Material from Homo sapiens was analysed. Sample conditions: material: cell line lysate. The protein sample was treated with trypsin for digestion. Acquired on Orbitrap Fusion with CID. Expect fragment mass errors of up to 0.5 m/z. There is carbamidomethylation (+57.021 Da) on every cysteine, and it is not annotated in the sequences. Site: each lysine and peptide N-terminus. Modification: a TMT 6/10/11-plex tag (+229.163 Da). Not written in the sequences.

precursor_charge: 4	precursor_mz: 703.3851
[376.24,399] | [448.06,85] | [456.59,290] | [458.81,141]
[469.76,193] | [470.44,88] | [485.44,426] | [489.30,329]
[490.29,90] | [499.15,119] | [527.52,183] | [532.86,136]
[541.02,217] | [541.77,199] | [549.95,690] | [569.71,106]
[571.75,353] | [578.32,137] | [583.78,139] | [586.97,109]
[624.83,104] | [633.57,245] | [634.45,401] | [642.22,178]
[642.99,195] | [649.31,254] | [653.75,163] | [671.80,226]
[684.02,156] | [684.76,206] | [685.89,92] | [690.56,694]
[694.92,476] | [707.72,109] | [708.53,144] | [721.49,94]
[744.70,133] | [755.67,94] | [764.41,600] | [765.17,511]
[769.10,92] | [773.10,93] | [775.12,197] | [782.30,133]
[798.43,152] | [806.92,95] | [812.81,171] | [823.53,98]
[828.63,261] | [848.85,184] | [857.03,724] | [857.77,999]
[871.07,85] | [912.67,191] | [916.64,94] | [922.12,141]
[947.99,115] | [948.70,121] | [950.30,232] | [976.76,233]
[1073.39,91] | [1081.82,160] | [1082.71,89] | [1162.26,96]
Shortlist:
* LIDLNNGEGQIFTIDGPLCLK with a sodium ion in place of a proton (+21.982 Da) (unlocalised): fairly confident
Protein match: Integrator complex subunit 14 (INTS14, Q96SY0); Location: 175-195; Organism: Homo sapiens; Neutral mass: 2809.511 Da
Fragment matches:
857.03,y13²⁺
764.41,y11²⁺
634.45,y9²⁺
376.24,y1
489.30,y2
828.63,y12²⁺
649.31,y3
976.76,b16²⁺
950.30,y15²⁺
912.67,b6
527.52,y7²⁺
1081.82,b18²⁺
798.43,b5
947.99,b15²⁺
916.64,y6
490.29,y2+i